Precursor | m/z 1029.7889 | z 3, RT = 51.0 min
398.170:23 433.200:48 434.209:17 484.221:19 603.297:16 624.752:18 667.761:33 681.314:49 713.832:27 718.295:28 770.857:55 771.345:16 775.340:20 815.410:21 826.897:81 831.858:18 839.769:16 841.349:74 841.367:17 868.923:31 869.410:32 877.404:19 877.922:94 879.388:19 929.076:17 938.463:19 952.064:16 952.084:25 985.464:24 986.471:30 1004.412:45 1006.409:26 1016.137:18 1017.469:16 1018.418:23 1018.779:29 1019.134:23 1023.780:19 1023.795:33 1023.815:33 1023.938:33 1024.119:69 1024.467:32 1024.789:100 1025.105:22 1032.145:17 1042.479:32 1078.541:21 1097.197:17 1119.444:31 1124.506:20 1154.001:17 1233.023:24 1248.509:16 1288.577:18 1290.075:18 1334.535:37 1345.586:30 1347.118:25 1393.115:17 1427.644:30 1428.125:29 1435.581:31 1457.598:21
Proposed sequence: SFYGGLDVVKDDENLTSQDYC[Carbamidomethyl]TFEER
Confidence in the match: 90%
Modified residues: carbamidomethylation on C21 | Molecular formula: C133H195N33O50S | Calculated mass: 3086.3451 Da | Mass error: -0.1 ppm | Explained intensity: 37% | Bonds covered: 11 of 25 | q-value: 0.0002 | Observed mass: 3086.345 Da | Residues whose order the peaks leave open: S1-Y3, L6-V9, K10-E13, N14-L15, S17-Q18, T22-F23, E24-R26
Fragment annotation:
| m/z | ion |
|---|---|
| 398.170 | b(3) |
| 433.200 | y(3) |
| 667.761 | y(10)^2 |
| 681.314 | y(5) |
| 718.295 | y(11)^2 |
| 826.897 | b(15)^2 |
| 831.858 | y(13)^2 |
| 841.349 | y(6) |
| 877.404 | b(16)^2 |
| 938.463 | b(9) |
| 1004.412 | y(7) |
| 1023.780 | precursor-H2O^3 |
| 1024.119 | precursor-NH3^3 |
| 1042.479 | b(19)^2 |
| 1119.444 | y(8) |
| 1288.577 | y(21)^2 |
| 1334.535 | y(10) |
| 1345.586 | y(23)^2 |
| 1435.581 | y(11) |

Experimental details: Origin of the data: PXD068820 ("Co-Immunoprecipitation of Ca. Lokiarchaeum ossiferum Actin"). Sample from Candidatus Lokiarchaeum ossiferum. Conditions of this sample: material: formaldehyde-crosslinked cell lysate; treatment: IgG beads (control); extract: immunoprecipitation, on-bead digest. The protease used was trypsin. The instrument in this experiment was timsTOF HT.